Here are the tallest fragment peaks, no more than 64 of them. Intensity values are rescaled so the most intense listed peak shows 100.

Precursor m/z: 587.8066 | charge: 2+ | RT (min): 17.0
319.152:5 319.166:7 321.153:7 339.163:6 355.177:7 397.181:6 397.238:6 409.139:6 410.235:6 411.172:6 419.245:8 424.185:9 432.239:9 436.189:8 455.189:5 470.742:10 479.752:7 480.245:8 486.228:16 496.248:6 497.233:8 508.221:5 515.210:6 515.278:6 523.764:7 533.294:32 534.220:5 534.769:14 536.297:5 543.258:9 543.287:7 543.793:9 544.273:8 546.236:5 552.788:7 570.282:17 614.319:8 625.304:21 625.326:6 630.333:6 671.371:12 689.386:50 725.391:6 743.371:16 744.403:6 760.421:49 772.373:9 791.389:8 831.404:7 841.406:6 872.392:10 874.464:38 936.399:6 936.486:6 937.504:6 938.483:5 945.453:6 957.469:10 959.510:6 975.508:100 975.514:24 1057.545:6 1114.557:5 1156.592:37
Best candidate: AQTNAGVTLN(deam)GK - fairly confident
Modifications: deamidation on N10
Elemental formula: C48H83N15O19
Theoretical neutral mass: 1173.5990 Da
Precursor mass error: -0.3 ppm
Bond coverage: 8 of 11
Peak identities: y3 (319.166), b4-H2O (397.181), y4 (432.239), y10-NH3 2+ (479.752), b5 (486.228), y5-H2O (515.278), y5 (533.294), b6 (543.258), y11-H2O 2+ (543.287), y11-H2O 2+ 13C (543.793), b7-NH3 (625.304), y7-H2O (671.371), y7 (689.386), b8 (743.371), y8 (760.421), y9 (874.464), y10 (975.508)

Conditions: This one is from Flavobacterium johnsoniae. Sample conditions: medium: CYE medium. Enzyme used for proteolysis: trypsin. Recorded on timsTOF Pro.